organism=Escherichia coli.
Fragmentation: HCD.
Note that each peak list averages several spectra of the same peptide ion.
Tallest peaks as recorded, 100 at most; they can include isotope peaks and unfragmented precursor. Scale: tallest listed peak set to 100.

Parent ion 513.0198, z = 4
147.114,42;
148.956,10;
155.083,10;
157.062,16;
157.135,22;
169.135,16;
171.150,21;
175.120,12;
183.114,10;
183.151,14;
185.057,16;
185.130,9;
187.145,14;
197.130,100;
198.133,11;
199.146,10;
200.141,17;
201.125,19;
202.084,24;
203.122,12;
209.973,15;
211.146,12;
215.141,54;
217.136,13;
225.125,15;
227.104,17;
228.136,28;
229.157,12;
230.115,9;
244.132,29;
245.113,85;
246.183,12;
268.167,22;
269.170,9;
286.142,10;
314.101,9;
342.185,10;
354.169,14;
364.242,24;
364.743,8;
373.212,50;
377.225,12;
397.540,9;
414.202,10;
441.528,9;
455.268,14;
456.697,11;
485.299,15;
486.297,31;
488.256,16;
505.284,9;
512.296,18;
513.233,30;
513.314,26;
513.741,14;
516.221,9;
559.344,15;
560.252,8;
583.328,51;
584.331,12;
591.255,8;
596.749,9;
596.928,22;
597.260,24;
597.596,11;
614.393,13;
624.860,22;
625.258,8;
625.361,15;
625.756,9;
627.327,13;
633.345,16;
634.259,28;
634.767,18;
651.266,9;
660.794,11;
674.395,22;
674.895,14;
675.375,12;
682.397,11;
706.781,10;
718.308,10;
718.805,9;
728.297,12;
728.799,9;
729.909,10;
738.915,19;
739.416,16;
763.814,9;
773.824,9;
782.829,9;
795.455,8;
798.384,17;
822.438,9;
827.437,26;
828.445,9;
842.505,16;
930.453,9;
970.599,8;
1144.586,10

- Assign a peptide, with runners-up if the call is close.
  * SNEEIEVMFKDIKLPEK, probability 99%

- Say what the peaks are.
  147.114: y1
185.057: b2-NH3
202.084: b2
314.101: b3-NH3
364.242: y6^2+
364.743: y6^2+ 13C
373.212: y3
486.297: y4
559.344: y9^2+
614.393: y5
624.860: y10^2+
625.361: y10^2+ 13C
674.395: y11^2+
674.895: y11^2+ 13C
729.909: y12-H2O^2+
738.915: y12^2+
739.416: y12^2+ 13C
795.455: y13^2+
842.505: y7
970.599: y8

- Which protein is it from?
  HTH-type transcriptional regulator CysB (cysB, P0A9F3), residues 308 to 324.